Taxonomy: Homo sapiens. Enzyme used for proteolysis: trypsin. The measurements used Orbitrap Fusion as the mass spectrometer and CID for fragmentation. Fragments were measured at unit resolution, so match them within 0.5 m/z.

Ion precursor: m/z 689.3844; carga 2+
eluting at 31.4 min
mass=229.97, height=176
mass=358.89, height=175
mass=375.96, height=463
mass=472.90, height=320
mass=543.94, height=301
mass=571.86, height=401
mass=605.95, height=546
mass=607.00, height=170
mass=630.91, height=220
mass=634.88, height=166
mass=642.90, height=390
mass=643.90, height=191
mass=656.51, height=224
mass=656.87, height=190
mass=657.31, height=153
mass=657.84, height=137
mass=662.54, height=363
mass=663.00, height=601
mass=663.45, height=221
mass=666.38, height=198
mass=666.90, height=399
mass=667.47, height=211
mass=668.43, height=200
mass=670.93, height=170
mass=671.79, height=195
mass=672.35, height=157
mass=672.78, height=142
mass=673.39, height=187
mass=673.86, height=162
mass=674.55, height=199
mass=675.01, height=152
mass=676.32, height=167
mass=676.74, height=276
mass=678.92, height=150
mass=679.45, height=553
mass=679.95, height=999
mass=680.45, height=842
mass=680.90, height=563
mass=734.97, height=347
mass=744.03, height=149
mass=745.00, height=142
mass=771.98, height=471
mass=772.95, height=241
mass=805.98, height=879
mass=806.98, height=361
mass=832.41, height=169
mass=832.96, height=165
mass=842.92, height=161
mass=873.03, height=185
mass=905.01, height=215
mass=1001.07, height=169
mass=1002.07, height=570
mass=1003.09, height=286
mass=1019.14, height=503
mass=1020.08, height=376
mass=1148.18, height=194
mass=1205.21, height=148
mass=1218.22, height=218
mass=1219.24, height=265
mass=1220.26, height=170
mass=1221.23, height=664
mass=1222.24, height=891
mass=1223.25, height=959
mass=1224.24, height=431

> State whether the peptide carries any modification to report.
Yep: a TMT 6/10/11-plex tag on the N-terminus and a TMT 6/10/11-plex tag on K8.

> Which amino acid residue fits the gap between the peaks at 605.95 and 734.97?
Here the gap is 129.02, a match for glutamate (E) with its residue mass of 129.04.

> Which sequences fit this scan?
[TMT6plex]-ENVAETEK[TMT6plex]
Match confidence: very high, 98%

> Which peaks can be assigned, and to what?
b1 or y1-NH3	358.89
y1	375.96
b2	472.90
a3	543.94
b3	571.86
y3	605.95
y3 M+1	607.00
b4	642.90
b4 M+1	643.90
parent-H2O^2	679.95
y4	734.97
a5	744.03
b5	771.98
b5 M+1	772.95
y5	805.98
y5 M+1	806.98
b6	873.03
b7	1002.07
b7 M+1	1003.09
y7	1019.14
y7 M+1	1020.08

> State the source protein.
Protein MGARP (MGARP, Q8TDB4), residues 97 to 104.

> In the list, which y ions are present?
y1, y3, y4, y5 and y7.

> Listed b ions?
b2, b3, b4, b5, b6 and b7.